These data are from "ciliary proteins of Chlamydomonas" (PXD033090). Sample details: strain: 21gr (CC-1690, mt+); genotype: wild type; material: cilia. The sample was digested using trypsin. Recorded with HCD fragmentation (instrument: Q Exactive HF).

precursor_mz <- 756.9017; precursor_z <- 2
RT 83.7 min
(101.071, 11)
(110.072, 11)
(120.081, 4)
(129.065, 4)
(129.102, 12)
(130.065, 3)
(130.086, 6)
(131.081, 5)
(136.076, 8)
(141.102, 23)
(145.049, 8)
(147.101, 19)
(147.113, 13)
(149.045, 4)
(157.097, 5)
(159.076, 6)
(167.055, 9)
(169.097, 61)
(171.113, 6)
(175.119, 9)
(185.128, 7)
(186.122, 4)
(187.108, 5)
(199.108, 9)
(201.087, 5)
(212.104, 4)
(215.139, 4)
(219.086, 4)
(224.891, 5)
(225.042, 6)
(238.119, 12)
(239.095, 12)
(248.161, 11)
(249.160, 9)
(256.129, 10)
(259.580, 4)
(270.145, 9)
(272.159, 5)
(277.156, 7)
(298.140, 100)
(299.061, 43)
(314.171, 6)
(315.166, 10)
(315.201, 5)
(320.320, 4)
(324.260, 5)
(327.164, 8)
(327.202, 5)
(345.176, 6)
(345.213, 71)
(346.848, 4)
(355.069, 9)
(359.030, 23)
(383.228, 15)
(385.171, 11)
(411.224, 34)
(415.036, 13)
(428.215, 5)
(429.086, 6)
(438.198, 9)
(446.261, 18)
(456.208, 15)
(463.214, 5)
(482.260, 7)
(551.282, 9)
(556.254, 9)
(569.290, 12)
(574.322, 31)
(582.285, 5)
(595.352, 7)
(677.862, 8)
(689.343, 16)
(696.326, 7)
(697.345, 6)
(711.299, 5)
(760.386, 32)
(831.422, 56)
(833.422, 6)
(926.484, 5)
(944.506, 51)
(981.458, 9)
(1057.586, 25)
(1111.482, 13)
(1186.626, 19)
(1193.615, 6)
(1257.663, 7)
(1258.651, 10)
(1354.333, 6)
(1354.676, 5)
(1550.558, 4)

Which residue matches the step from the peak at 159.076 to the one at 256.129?
The step is 97.053; proline (P) has residue mass 97.053 and matches it.

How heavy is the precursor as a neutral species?
1511.789 Da, found by subtracting 1.00728 from the m/z and multiplying the difference by 2.

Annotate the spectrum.
147.113 is y(1) +K, 248.161 is y(2) +T, 345.213 is y(3) +P, 446.261 is y(4) +T, 574.322 is y(6) +GA, 689.343 is y(7) +D, 760.386 is y(8) +A, 831.422 is y(9) +A, 944.506 is y(10) +L, 1057.586 is y(11) +I, 1186.626 is y(12) +E, 1257.663 is y(13) +A, 677.862 is y(14)^2 +P, 159.076 is b(2) +AS, 256.129 is b(3) +P, 327.164 is b(4) +A, 456.208 is b(5) +E, 569.290 is b(6) +I, 129.102 is y(1)-H2O, 130.086 is y(1)-NH3, 327.202 is y(3)-H2O, 926.484 is y(10)-H2O, 238.119 is b(3)-H2O, 438.198 is b(5)-H2O, 551.282 is b(6)-H2O, 131.081 is a(2), 428.215 is a(5), 270.145 is internal-ATP, 298.140 is internal-PAE, 314.171 is internal-AEI, 385.171 is internal-SPAE, 411.224 is internal-PAEI

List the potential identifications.
- ASPAEILAADGATPTK - secure, 99%

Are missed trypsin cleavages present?
No missed sites.